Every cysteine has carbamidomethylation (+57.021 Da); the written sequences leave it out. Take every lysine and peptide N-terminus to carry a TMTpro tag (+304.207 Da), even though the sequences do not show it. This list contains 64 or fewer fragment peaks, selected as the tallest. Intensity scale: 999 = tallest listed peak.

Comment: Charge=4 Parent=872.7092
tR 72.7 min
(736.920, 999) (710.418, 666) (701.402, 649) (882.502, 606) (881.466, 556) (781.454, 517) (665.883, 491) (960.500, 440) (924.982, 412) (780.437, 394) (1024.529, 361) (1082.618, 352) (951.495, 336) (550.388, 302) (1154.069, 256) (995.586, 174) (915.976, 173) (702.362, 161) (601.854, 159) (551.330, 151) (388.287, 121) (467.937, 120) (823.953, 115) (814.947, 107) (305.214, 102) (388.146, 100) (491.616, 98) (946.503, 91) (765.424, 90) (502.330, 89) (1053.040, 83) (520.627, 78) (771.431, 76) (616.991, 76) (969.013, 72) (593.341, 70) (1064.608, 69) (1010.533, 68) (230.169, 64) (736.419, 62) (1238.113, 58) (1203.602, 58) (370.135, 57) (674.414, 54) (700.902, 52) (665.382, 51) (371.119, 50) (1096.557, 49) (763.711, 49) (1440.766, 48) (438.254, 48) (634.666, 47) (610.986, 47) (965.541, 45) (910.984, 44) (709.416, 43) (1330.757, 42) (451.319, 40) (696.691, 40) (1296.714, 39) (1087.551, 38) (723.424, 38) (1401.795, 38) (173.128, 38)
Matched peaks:
* 550.388 = y2
* 710.418 = y3
* 781.454 = y4
* 882.502 = y5
* 995.586 = y6
* 1082.618 = y7
* 1296.714 = y9
* 1440.766 = y11
* 551.330 = b5 2+
* 601.854 = b6 2+
* 1330.757 = b7
* 665.883 = b7 2+
* 1401.795 = b8
* 701.402 = b8 2+
* 736.920 = b9 2+
* 780.437 = b10 2+
* 823.953 = b11 2+
* 881.466 = b12 2+
* 924.982 = b13 2+
* 960.500 = b14 2+
* 1024.529 = b15 2+
* 1053.040 = b16 2+
* 1096.557 = b17 2+
* 1154.069 = b18 2+
* 1203.602 = b19 2+
* 1064.608 = y7-H2O
* 593.341 = b6-NH3 2+
* 771.431 = b10-H2O 2+
* 814.947 = b11-H2O 2+
* 915.976 = b13-H2O 2+
* 951.495 = b14-H2O 2+
* 1087.551 = b17-H2O 2+
* 1238.113 = b20-H2O 2+
* 388.146 = internal QGSD
* 765.424 = internal TACK
* 305.214 = tag ion
Hits: {"KGGSYTQAASSDSAQGSDVSLTACKV": "99%"}
Mods: only the fixed ones
Matched intensity: 83%
Cleavages seen: 20 of 25
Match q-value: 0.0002
Organism: Homo sapiens
Precursor neutral mass: 3486.808 Da

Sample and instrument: Source organism: Homo sapiens. Sample details: strain: GSC456; material: glioblastoma stem cells; health: glioblastoma; fraction: 04. Cleaved with trypsin. The measurements used Orbitrap Fusion Lumos as the mass spectrometer and HCD for fragmentation.